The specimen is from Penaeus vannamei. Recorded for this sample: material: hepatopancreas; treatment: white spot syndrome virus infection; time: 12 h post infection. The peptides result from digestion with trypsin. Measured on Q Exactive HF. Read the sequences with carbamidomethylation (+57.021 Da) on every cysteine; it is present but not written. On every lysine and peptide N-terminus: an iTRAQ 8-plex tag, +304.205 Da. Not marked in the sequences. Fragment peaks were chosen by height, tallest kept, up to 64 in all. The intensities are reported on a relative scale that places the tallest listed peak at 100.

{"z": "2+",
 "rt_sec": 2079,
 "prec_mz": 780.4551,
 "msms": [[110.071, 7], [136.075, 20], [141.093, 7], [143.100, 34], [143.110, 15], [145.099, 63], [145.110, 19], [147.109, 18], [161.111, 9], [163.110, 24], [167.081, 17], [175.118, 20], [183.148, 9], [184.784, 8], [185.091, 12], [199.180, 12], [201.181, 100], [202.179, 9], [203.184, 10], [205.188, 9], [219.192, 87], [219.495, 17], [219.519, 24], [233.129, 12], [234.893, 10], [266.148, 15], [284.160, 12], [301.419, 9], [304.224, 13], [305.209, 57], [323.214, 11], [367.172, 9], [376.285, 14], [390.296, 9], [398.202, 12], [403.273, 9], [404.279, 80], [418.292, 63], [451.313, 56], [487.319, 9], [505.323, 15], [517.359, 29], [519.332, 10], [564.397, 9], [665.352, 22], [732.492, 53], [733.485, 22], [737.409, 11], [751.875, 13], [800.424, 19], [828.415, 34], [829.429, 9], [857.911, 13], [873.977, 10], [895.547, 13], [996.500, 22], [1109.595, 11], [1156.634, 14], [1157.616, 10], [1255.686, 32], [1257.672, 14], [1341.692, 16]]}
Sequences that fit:
* VTCYPALK (very strong)
Chemical formula: C57[13C]14H118N16[15N]2O18S; Calculated mass: 1558.9003 Da; Cleavages seen: 6 of 7; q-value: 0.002; Measured neutral mass: 1558.896 Da
Fragment assignments: 404.279 -> b(1), 305.209 -> intact tag, 451.313 -> y(1), 732.492 -> y(4), 828.415 -> b(4), 665.352 -> b(3), 996.500 -> b(6), 136.075 -> imm(Y), 800.424 -> a(4), 505.323 -> b(2), 1156.634 -> y(7), 376.285 -> a(1), 895.547 -> y(5), 1109.595 -> b(7), 564.397 -> y(2), 487.319 -> b(2)-H2O